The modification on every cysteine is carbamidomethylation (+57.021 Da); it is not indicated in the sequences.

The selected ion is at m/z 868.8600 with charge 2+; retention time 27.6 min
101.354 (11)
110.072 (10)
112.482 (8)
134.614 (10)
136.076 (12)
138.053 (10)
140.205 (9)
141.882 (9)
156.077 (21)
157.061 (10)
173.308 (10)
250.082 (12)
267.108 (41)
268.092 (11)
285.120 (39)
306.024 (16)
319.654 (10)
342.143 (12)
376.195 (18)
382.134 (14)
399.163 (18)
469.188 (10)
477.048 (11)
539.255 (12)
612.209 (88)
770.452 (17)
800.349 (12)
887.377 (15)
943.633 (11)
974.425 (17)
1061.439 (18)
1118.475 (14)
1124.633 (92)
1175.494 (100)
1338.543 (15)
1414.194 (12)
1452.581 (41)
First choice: [+42.0106]-NQGGYGGSSSSSSYGSGR
Confidence in the match: 0.80
Measured neutral mass: 1735.705 Da
Ions assigned:
376.20	y4
539.26	y5
800.35	y8
887.38	y9
974.43	y10
1061.44	y11
1118.48	y12
1175.49	y13
1338.54	y14
1452.58	y16
157.06	b1
285.12	b2
342.14	b3
399.16	b4
267.11	b2-18
268.09	b2-17
382.13	b4-17
136.08	imm. Y

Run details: Source organism: Homo sapiens. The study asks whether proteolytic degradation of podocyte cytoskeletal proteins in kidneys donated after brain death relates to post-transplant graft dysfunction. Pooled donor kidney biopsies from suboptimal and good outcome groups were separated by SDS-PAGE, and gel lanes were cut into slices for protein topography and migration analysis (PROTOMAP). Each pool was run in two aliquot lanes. Conditions of this sample: run type: fraction series; material: kidney cortex biopsy, pooled; fraction: gel slice 16. Protein cleavage by trypsin. Analysis was carried out on Q Exactive HF.